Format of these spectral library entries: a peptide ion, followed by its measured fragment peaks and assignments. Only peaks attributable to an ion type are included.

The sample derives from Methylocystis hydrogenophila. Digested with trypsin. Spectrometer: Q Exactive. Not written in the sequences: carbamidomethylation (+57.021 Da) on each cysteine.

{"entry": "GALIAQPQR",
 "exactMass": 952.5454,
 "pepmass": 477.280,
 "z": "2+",
 "mz": [70.0659, 84.0451, 86.0971, 101.0714, 129.0659, 157.1336, 158.0926, 175.1189, 185.1286, 199.1806, 200.1029, 214.1541, 226.1182, 227.1757, 242.1498, 313.1876, 327.2383, 355.2339, 356.7086, 383.2042, 398.2793, 400.2304, 426.2703, 510.2772, 511.2621, 528.2891, 582.3000, 599.3261, 712.4099, 825.4937],
 "intensity": [12, 3, 100, 8, 6, 3, 1, 11, 3, 13, 3, 2, 2, 5, 45, 7, 5, 4, 1, 7, 1, 28, 2, 3, 3, 17, 2, 79, 32, 6],
 "ion": ["immonium P", "immonium Q-NH3", "immonium L/I", "a2", "b2", "AL-CO internal", "y1-NH3", "y1", "AL internal", "LI-CO internal", "AQ internal", "a3", "QP internal", "LI internal", "b3", "IAQ internal", "a4", "b4", "y6++", "y3-NH3", "a5", "y3", "b5", "y4-H2O", "y4-NH3", "y4", "y5-NH3", "y5", "y6", "y7"]}
Confidence: secure

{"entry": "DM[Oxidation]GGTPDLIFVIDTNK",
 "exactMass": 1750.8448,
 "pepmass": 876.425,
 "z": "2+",
 "mz": [129.1021, 147.1124, 199.0718, 216.0976, 256.0927, 261.1581, 263.0693, 313.1151, 320.0904, 326.1707, 362.2052, 377.1110, 414.1598, 439.2558, 460.1498, 477.2293, 478.1590, 586.3211, 590.3152, 685.3885, 689.3838, 836.4498, 949.5299, 1062.6184, 1274.6981, 1375.7362],
 "intensity": [17, 10, 5, 13, 5, 12, 43, 5, 11, 19, 19, 9, 13, 5, 20, 33, 23, 12, 30, 13, 21, 47, 16, 6, 100, 10],
 "ion": ["y1-H2O", "y1", "b2-CH4SO", "GGT internal", "b3-CH4SO", "y2", "b2", "b4-CH4SO", "b3", "PDL internal", "y3", "b4", "b5-CH4SO", "PDLI internal", "b5-H2O", "y4", "b5", "PDLIF internal", "y5", "PDLIFV internal", "y6", "y7", "y8", "y9", "y11", "y12"]}
Confidence: secure